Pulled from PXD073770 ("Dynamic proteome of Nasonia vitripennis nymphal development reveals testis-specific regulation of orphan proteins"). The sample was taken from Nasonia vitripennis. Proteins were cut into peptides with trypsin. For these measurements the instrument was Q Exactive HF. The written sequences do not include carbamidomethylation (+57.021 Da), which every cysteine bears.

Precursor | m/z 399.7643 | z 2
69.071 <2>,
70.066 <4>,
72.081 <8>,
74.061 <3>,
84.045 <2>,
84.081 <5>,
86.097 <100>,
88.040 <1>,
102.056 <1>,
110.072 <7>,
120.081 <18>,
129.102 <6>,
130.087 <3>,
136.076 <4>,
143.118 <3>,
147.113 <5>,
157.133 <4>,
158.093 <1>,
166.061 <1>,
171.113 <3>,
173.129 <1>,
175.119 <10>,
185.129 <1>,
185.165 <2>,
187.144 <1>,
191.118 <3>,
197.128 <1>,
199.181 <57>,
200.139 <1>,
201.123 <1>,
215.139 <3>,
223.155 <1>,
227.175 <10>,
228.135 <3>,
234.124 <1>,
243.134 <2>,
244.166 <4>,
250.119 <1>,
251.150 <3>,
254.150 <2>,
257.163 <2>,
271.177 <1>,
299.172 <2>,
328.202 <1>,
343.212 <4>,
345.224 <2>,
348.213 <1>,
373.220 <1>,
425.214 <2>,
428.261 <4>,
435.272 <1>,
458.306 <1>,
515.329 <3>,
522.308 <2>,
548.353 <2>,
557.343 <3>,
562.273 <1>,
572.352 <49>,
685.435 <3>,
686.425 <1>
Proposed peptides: {"LIGGLAVR": "99%"}
PTMs: none
Calculated mass: 797.5123 Da
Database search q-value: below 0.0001
Protein: 40S ribosomal protein S3 (100114225, A0A7M7GAL4)
Location: 110-117
Species: Nasonia vitripennis
Measured neutral mass: 797.514 Da
Labelled peaks: y1 at 175.119; y3 at 345.224; y4 at 458.306; y5 at 515.329; y6 at 572.352; y7 at 685.435; b2 at 227.175; y1-NH3 at 158.093; y2-NH3 at 257.163; a2 at 199.181; internal-IG-CO at 143.118; internal-LA-CO at 157.133; internal-IG at 171.113; internal-LA at 185.129; internal-IGG at 228.135; internal-GGLA at 299.172; immonium V at 72.081; immonium L/I at 86.097